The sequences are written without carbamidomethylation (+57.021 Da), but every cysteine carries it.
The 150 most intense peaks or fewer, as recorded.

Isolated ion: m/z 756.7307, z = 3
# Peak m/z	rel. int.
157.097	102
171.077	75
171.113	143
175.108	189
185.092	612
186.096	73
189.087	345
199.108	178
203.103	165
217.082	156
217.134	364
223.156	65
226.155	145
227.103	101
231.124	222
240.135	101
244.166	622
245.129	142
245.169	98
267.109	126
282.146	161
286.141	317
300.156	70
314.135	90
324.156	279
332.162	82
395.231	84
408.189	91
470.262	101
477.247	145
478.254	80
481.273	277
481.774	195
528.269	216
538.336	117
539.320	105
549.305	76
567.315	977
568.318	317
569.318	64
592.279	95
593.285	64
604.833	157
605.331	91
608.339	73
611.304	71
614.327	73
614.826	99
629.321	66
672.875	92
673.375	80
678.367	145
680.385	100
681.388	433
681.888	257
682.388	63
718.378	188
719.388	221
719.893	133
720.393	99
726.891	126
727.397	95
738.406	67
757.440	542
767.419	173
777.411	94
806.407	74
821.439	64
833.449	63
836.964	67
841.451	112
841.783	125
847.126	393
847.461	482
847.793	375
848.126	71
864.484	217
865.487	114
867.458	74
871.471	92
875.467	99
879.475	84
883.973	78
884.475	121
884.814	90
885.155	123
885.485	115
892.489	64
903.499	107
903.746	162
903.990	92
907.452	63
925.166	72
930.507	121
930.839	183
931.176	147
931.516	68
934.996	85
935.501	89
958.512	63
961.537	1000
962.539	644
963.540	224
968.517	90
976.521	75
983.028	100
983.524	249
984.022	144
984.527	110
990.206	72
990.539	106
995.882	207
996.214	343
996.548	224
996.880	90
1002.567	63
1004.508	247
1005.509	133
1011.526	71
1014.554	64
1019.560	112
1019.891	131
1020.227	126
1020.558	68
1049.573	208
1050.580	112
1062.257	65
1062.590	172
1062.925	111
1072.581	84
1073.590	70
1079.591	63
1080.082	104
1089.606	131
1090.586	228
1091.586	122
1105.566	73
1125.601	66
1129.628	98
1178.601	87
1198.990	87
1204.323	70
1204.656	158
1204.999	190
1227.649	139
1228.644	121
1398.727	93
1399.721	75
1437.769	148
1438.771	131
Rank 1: TTTPTTIDPIHEPPSLPPEPK (high)
Modified residues: none | Elemental formula: C102H162N24O34 | Precursor error: +0.8 ppm | Cleavages seen: 14 of 20 | Protein match: Bromodomain-containing protein 4 (BRD4, O60885) | Position in protein: 294-314 | Organism: Homo sapiens | Observed mass: 2267.170 Da | Peptide ends: one end was not made by the enzyme
Peak annotations:
175.108 → a2
185.092 → b2-H2O
186.096 → b2-H2O 13C
203.103 → b2
226.155 → y2-H2O
244.166 → y2
245.169 → y2 13C
282.146 → internal PPS
286.141 → b3-H2O
300.156 → internal TTP
324.156 → internal EPP
395.231 → internal PPSL
470.262 → y4
477.247 → internal PIHE
478.254 → internal PIHE 13C
481.273 → y9^2
481.774 → y9^2 13C
528.269 → internal PTTID
549.305 → y5-H2O
567.315 → y5
568.318 → y5 13C
569.318 → y5 13C2
614.327 → y11^2
614.826 → y11^2 13C
680.385 → y6
719.388 → y13^2
719.893 → y13^2 13C
720.393 → y13^2 13C2
767.419 → y7
833.449 → y15^2
864.484 → y8
865.487 → y8 13C
875.467 → y16-NH3^2
883.973 → y16^2
884.475 → y16^2 13C
961.537 → y9
962.539 → y9 13C
963.540 → y9 13C2
983.028 → y18^2
1072.581 → y10-H2O
1073.590 → y10-H2O 13C
1090.586 → y10
1091.586 → y10 13C
1178.601 → b11
1227.649 → y11
1228.644 → y11 13C
1437.769 → y13
1438.771 → y13 13C

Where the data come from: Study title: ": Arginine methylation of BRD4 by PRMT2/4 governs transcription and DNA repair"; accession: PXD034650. Organism of origin: Homo sapiens. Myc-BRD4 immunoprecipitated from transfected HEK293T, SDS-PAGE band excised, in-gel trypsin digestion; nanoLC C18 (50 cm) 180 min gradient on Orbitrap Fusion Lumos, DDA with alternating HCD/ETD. Sample conditions: strain: HEK293T; material: Myc-BRD4 immunoprecipitate gel band; genotype: overexpression of Myc-BRD4. The peptides come from proteins digested with trypsin. The instrument was Orbitrap Fusion Lumos, and the fragmentation method was HCD.